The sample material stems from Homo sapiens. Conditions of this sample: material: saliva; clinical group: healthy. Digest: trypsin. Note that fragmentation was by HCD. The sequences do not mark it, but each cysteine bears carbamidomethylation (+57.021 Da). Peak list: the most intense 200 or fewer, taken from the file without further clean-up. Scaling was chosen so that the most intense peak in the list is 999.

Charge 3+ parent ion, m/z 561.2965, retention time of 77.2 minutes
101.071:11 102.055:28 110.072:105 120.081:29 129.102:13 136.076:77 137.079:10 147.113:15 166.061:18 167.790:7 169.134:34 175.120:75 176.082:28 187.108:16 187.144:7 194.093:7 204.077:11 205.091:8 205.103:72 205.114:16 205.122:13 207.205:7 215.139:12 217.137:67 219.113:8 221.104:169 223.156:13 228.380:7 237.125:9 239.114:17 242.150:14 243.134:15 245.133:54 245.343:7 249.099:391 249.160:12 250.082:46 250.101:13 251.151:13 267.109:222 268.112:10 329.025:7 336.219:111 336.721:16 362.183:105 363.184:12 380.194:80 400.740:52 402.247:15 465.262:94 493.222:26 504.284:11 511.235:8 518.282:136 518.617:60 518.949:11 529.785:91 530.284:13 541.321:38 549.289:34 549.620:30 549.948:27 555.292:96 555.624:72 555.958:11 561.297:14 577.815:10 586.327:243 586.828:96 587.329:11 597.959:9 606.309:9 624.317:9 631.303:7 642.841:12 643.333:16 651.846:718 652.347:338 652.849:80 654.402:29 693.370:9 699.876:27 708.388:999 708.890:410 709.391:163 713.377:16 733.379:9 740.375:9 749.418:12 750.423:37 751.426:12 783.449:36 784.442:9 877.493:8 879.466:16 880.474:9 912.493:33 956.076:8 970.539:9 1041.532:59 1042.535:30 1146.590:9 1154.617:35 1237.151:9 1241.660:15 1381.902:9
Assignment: EHLMLEEELRNLR (confidence 99%)
Mods: none
Molecular formula: C71H120N22O23S
Calculated mass: 1680.8617 Da
Precursor mass error: +3.5 ppm
Explained intensity: 84%
Source protein: Desmoplakin (DSP, P15924)
Position in protein: 1716-1728
Residues whose order the peaks leave open: L9-R10, N11-L12
Assignments: 708.39 (y11²⁺), 651.85 (y10²⁺), 708.89 (y11²⁺ iso1), 249.10 (b2-H2O), 652.35 (y10²⁺ iso1), 586.33 (y9²⁺), 267.11 (b2), 709.39 (y11²⁺ iso2), 518.28 (y12³⁺), 336.22 (y5²⁺), 362.18 (b3-H2O), 110.07 (immonium H), 555.29 (parent-H2O³⁺), 586.83 (y9²⁺ iso1), 465.26 (y7²⁺), 529.79 (y8²⁺), 652.85 (y10²⁺ iso2), 380.19 (b3), 175.12 (y1), 555.62 (parent-H2O³⁺ iso1), 217.14 (internal-LM-CO), 518.62 (y12³⁺ iso1), 1041.53 (y8-NH3), 245.13 (internal-LM), 400.74 (y6²⁺), 541.32 (y4-NH3), 783.45 (y6-NH3), 1154.62 (y9-NH3), 912.49 (y7-NH3), 1042.54 (y8-NH3 iso1), 654.40 (y5-NH3), 102.06 (a1), 699.88 (y11-NH3²⁺), 493.22 (b4-H2O), 239.11 (a2), 643.33 (y10-NH3²⁺), 336.72 (y5²⁺ iso1), 243.13 (internal-LE), 402.25 (y3), 561.30 (parent³⁺), 530.28 (y8²⁺ iso1), 250.10 (b2-H2O iso1), 251.15 (internal-HL), 223.16 (internal-HL-CO), 363.18 (b3-H2O iso1), 215.14 (internal-LE-CO), 642.84 (y10-H2O²⁺), 555.96 (parent-H2O³⁺ iso2), 587.33 (y9²⁺ iso2), 518.95 (y12³⁺ iso2), 268.11 (b2 iso1), 577.82 (y9-NH3²⁺), 606.31 (b5-H2O), 624.32 (b5), 511.24 (b4)